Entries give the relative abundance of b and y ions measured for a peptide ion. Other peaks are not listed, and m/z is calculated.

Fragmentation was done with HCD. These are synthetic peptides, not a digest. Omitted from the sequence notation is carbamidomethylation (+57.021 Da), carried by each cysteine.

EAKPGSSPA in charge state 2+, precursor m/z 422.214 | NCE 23
187.108	100	y2
201.087	1	b2
274.140	7	y3
515.246	7	y6
570.288	1	b6
643.341	6	y7
657.320	17	b7
714.378	1	y8

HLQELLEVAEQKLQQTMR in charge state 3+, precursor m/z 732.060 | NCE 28
175.119	41	y1
251.150	57	b2
481.769	6	b8(2+)
517.287	8	b9(2+)
616.824	10	y10(2+)
663.324	30	y5
666.359	24	y11(2+)
734.420	8	b6
776.408	33	y6
843.964	12	y14(2+)
863.462	37	b7
908.485	25	y15(2+)
962.531	24	b8
972.515	100	y16(2+)
1029.057	35	y17(2+)
1033.568	23	b9
1162.610	13	b10
1232.642	10	y10

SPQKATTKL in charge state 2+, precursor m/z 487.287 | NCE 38
132.102	90	y1
185.092	100	b2
260.197	75	y2
361.245	23	y3
441.246	29	b4
443.771	71	y8(2+)
462.292	22	y4
512.283	46	b5
533.329	65	y5
661.424	84	y6
714.378	35	b7
789.483	59	y7

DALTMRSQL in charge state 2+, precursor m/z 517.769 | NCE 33
132.102	100	y1
187.071	23	b2
300.155	78	b3
503.294	4	y4
634.334	29	y5
735.382	63	y6
775.377	6	b7
848.466	24	y7

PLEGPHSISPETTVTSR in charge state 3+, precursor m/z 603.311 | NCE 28
175.119	31	y1
211.144	56	b2
316.164	18	b6(2+)
340.187	18	b3
359.680	45	b7(2+)
363.199	43	y3
397.206	12	y7(2+)
397.208	12	b4
416.222	23	b8(2+)
445.733	100	y8(2+)
459.738	94	b9(2+)
462.267	51	y4
489.249	48	y9(2+)
494.261	31	b5
508.264	15	b10(2+)
563.315	70	y5
572.785	51	b11(2+)
623.309	20	b12(2+)
718.352	19	b7
773.891	25	b15(2+)
793.405	45	y7
799.394	74	y15(2+)
831.436	24	b8
855.936	57	y16(2+)
890.458	92	y8
918.468	52	b9
977.490	53	y9

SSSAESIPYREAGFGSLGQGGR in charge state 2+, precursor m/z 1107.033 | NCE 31
175.119	18	y1
262.103	5	b3
289.162	10	y3
333.140	7	b4
417.220	7	y4
462.183	11	b5
474.242	14	y5
549.215	16	b6
587.326	9	y6
646.329	6	y13(2+)
662.299	8	b7
674.358	8	y7
731.379	11	y8
776.387	41	y15(2+)
832.929	15	y16(2+)
876.445	100	y17(2+)
935.469	23	y10
976.485	8	y19(2+)
1006.506	32	y11
1019.977	8	b21(2+)
1020.001	8	y20(2+)
1063.517	5	y21(2+)
1078.516	10	b10
1135.549	22	y12
1207.559	14	b11
1278.596	10	b12
1626.740	6	b16
1739.823	8	b17

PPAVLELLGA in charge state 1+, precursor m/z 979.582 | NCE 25
195.113	1	b2
266.150	7	b3
365.218	21	b4
373.245	1	y4
478.302	20	b5
607.345	36	b6
615.371	1	y6
714.440	1	y7
720.429	69	b7
785.477	1	y8
833.513	100	b8
882.529	3	y9
890.535	20	b9

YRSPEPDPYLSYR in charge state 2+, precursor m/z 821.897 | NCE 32
175.119	8	y1
320.172	8	b2
338.182	3	y2
399.711	1	y6(2+)
407.204	6	b3
425.214	2	y3
457.224	1	y7(2+)
471.719	1	b8(2+)
504.257	1	b4
505.751	1	y8(2+)
538.298	1	y4
553.251	1	b9(2+)
609.793	1	b10(2+)
618.798	1	y10(2+)
633.299	11	b5
653.309	1	b11(2+)
662.314	1	y11(2+)
701.362	1	y5
730.352	1	b6
740.365	1	y12(2+)
798.414	100	y6
845.379	74	b7
913.441	1	y7
942.432	1	b8
1010.494	10	y8
1105.495	2	b9
1139.537	1	y9
1218.579	2	b10
1236.589	6	y10
1305.611	1	b11
1323.622	6	y11
1468.674	1	b12

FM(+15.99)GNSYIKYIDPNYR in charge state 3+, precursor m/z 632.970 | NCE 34
175.119	5	y1
275.143	2	y4(2+)
295.111	6	b2
338.182	1	y2
352.133	1	b3
452.225	2	y3
466.175	1	b4
479.229	1	b8(2+)
534.777	4	y8(2+)
549.278	100	y4
553.208	2	b5
560.760	1	b9(2+)
591.319	1	y9(2+)
664.305	13	y5
672.851	1	y10(2+)
716.271	1	b6
716.367	1	y11(2+)
773.388	1	y12(2+)
777.389	11	y6
801.899	6	y13(2+)
829.355	1	b7
875.417	2	y14(2+)
940.452	19	y7
957.450	1	b8
1068.547	10	y8
1120.513	1	b9
1181.631	3	y9
1344.695	1	y10

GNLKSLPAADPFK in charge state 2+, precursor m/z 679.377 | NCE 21
147.113	8	y1
172.072	12	b2
285.156	19	b3
294.181	3	y2
391.232	100	b8(2+)
391.234	100	y3
413.251	11	b4
500.283	13	b5
506.261	7	y4
537.303	19	y10(2+)
577.298	4	y5
593.845	18	y11(2+)
613.367	37	b6
648.335	4	y6
745.388	67	y7
852.494	4	b9
858.472	16	y8
945.504	70	y9
967.521	80	b10
1073.599	13	y10
1211.642	4	b12